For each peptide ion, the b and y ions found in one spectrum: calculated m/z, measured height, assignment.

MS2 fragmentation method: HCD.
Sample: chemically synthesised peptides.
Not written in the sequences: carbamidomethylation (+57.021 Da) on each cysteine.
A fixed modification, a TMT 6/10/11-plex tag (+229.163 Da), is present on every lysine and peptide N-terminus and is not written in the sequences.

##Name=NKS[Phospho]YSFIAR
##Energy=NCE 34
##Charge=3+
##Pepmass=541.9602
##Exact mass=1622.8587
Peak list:
175.119 100 <y(1)>
246.156 12 <y(2)>
344.213 16 <b(1)>
351.239 35 <b(2)++>
359.240 8 <y(3)>
506.309 15 <y(4)>
559.786 6 <b(5)++>
593.341 50 <y(5)>
633.320 13 <b(6)++>
689.862 16 <b(7)++>
725.381 15 <b(8)++>
756.404 38 <y(6)>

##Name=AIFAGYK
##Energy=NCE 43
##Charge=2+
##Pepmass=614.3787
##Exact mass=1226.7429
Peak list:
301.207 100 <b(1)>
376.276 44 <y(1)>
414.291 60 <b(2)>
539.339 14 <y(2)>
561.360 37 <b(3)>
596.361 35 <y(3)>
632.397 19 <b(4)>
667.398 26 <y(4)>
689.418 18 <b(5)>
814.466 27 <y(5)>
852.482 6 <b(6)>
927.550 12 <y(6)>

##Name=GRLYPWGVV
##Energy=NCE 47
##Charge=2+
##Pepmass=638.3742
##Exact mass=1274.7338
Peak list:
118.086 37 <y(1)>
217.155 20 <y(2)>
287.192 27 <b(1)>
360.224 67 <b(4)++>
408.750 100 <b(5)++>
443.293 93 <b(2)>
501.790 20 <b(6)++>
530.300 40 <b(7)++>
556.377 33 <b(3)>
557.308 23 <y(5)>
719.440 33 <b(4)>
816.493 13 <b(5)>
1059.594 23 <b(7)>

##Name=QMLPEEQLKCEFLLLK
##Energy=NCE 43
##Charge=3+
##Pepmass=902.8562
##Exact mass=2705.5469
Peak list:
120.081 2 <imm F>
358.229 100 <b(1)>
376.276 49 <y(1)>
489.269 99 <b(2)>
489.360 26 <y(2)>
602.353 51 <b(3)>
602.444 17 <y(3)>
715.528 9 <y(4)>
754.967 3 <y(8)++>
778.450 4 <b(9)++>
811.509 1 <y(9)++>
828.449 6 <b(5)>
858.465 2 <b(10)++>
862.596 7 <y(5)>
875.539 2 <y(10)++>
922.986 6 <b(11)++>
957.491 7 <b(6)>
991.639 2 <y(6)>
996.520 6 <b(12)++>
1053.108 7 <y(13)++>
1085.550 6 <b(7)>
1109.650 2 <y(14)++>
1151.670 5 <y(7)>
1198.634 3 <b(8)>

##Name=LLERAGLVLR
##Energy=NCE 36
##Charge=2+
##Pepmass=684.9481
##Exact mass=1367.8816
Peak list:
175.119 100 <y(1)>
288.203 6 <y(2)>
343.254 30 <b(1)>
392.761 9 <y(7)++>
456.338 10 <b(2)>
513.825 5 <y(9)++>
541.350 21 <b(8)++>
585.381 22 <b(3)>
597.892 18 <b(9)++>
628.414 18 <y(6)>
741.482 6 <b(4)>
784.515 8 <y(7)>
812.519 16 <b(5)>
982.625 7 <b(7)>
1026.642 7 <y(9)>
1081.693 12 <b(8)>
1194.777 34 <b(9)>

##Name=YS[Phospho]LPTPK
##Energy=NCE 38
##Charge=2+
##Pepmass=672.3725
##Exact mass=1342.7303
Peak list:
376.276 11 <y(1)>
393.234 30 <b(1)>
473.328 100 <y(2)>
560.232 3 <b(2)>
574.376 6 <y(3)>
671.429 40 <y(4)>
784.513 6 <y(5)>

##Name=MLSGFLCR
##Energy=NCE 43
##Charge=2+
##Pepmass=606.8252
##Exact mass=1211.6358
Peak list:
175.119 81 <y(1)>
335.150 13 <y(2)>
361.211 69 <b(1)>
448.234 7 <y(3)>
474.295 33 <b(2)>
561.327 36 <b(3)>
595.302 5 <y(4)>
618.348 100 <b(4)>
652.324 14 <y(5)>
739.356 26 <y(6)>
765.417 76 <b(5)>
852.440 25 <y(7)>
878.501 19 <b(6)>

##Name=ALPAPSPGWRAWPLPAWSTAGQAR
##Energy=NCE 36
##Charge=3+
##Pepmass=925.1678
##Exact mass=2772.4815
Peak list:
175.119 12 <y(1)>
301.207 64 <b(1)>
414.291 67 <b(2)>
522.765 3 <y(10)++>
582.381 15 <b(4)>
631.864 9 <b(10)++>
667.383 3 <b(11)++>
690.353 6 <y(7)>
760.422 9 <b(12)++>
766.466 12 <b(6)>
865.491 15 <b(14)++>
876.432 6 <y(8)>
920.540 3 <b(8)>
947.469 3 <y(9)>
949.536 6 <b(16)++>
1004.519 6 <y(18)++>
1044.522 24 <y(10)>
1096.561 15 <y(20)++>
1132.080 6 <y(21)++>
1157.606 3 <y(11)>
1180.606 100 <y(22)++>
1237.148 15 <y(23)++>
1254.659 24 <y(12)>
1300.192 6 <b(23)++>
1440.738 6 <y(13)>
1511.775 6 <y(14)>

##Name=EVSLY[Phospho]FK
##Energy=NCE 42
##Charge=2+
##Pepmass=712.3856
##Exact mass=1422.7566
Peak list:
359.213 100 <b(1)>
376.276 45 <y(1)>
458.281 44 <b(2)>
523.344 32 <y(2)>
545.313 43 <b(3)>
658.397 34 <b(4)>
766.374 14 <y(3)>
879.458 8 <y(4)>
901.427 13 <b(5)>
966.490 14 <y(5)>
1048.495 4 <b(6)>
1065.558 7 <y(6)>

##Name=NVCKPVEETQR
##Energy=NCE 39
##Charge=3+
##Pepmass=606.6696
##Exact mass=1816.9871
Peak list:
175.119 100 <y(1)>
344.213 17 <b(1)>
404.225 18 <y(3)>
443.282 10 <b(2)>
480.789 47 <b(4)++>
533.268 15 <y(4)>
578.849 19 <b(6)++>
603.312 8 <b(3)>
608.348 6 <y(8)++>
643.371 28 <b(7)++>
662.310 6 <y(5)>
688.364 11 <y(9)++>
707.892 34 <b(8)++>
737.898 10 <y(10)++>
758.416 14 <b(9)++>
822.445 24 <b(10)++>
858.432 20 <y(7)>

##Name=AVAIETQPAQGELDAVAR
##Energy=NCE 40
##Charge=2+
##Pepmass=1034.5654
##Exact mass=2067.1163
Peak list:
175.119 32 <y(1)>
246.156 7 <y(2)>
301.207 87 <b(1)>
345.224 4 <y(3)>
400.276 73 <b(2)>
416.262 100 <y(4)>
471.313 90 <b(3)>
531.289 7 <y(5)>
584.397 36 <b(4)>
644.373 14 <y(6)>
713.440 38 <b(5)>
773.415 2 <y(7)>
814.487 16 <b(6)>
830.437 10 <y(8)>
942.546 19 <b(7)>
958.495 4 <y(9)>
1029.532 5 <y(10)>
1110.636 3 <b(9)>
1126.585 40 <y(11)>
1254.644 5 <y(12)>
1355.691 17 <y(13)>
1484.734 12 <y(14)>
1597.818 7 <y(15)>
1668.855 10 <y(16)>
1767.924 5 <y(17)>

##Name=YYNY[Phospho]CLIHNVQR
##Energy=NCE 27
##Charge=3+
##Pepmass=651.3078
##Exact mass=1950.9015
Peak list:
175.119 28 <y(1)>
303.178 10 <y(2)>
327.178 84 <y(5)++>
383.720 27 <y(6)++>
393.234 5 <b(1)>
402.246 12 <y(3)>
440.262 6 <y(7)++>
516.289 50 <y(4)>
520.277 5 <y(8)++>
556.297 5 <b(2)>
653.348 100 <y(5)>
670.340 19 <b(3)>
698.813 3 <y(10)++>
718.817 21 <b(8)++>
766.432 27 <y(6)>
775.839 13 <b(9)++>
780.345 5 <y(11)++>
825.373 16 <b(10)++>
879.516 8 <y(7)>
889.402 14 <b(11)++>
913.369 12 <b(4)>
1073.400 19 <b(5)>
1186.484 22 <b(6)>
1299.568 21 <b(7)>

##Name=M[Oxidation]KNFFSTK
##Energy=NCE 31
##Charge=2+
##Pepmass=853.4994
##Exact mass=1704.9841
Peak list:
376.276 100 <y(1)>
377.206 13 <b(1)>
477.323 52 <y(2)>
564.355 63 <y(3)>
571.825 7 <b(5)++>
665.400 40 <y(7)++>
711.424 48 <y(4)>
734.464 14 <b(2)>
848.506 11 <b(3)>
858.492 37 <y(5)>
972.535 49 <y(6)>
995.575 13 <b(4)>
1142.643 20 <b(5)>
1229.675 18 <b(6)>
1329.793 29 <y(7)>
1330.723 25 <b(7)>